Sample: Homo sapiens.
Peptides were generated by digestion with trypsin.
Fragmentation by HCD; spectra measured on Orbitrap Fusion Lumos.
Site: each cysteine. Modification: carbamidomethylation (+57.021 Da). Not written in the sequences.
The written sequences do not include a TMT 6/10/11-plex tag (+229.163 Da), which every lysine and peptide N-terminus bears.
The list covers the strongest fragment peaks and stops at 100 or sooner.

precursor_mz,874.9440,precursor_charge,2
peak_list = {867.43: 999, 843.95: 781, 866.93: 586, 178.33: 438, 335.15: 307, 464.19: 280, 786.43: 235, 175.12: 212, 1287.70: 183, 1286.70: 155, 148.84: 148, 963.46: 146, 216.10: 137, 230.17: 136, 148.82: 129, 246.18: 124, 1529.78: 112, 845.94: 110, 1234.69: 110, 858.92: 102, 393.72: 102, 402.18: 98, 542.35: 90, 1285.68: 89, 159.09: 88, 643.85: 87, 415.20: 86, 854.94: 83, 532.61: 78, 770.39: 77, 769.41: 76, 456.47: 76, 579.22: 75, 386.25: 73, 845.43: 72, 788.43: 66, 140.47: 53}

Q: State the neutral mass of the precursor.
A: 1747.873 Da, which is the difference m/z − 1.00728 multiplied by 2.

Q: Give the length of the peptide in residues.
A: 13 residues in total.

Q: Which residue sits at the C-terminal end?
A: Arginine, written R.

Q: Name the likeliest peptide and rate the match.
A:
* GRVEDVVVSDECR [0.99]

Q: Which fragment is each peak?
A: 175.12 y1 | 335.15 y2 | 464.19 y3 | 579.22 y4 | 963.46 y8 | 542.35 b3 | 786.43 b5 | 1285.68 b10 | 769.41 b5-17 | 230.17 whole tag

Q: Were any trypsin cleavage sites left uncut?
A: n = 1; after R2.

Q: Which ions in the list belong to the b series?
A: b3, b5 and b10.

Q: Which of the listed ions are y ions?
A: y1, y2, y3, y4 and y8.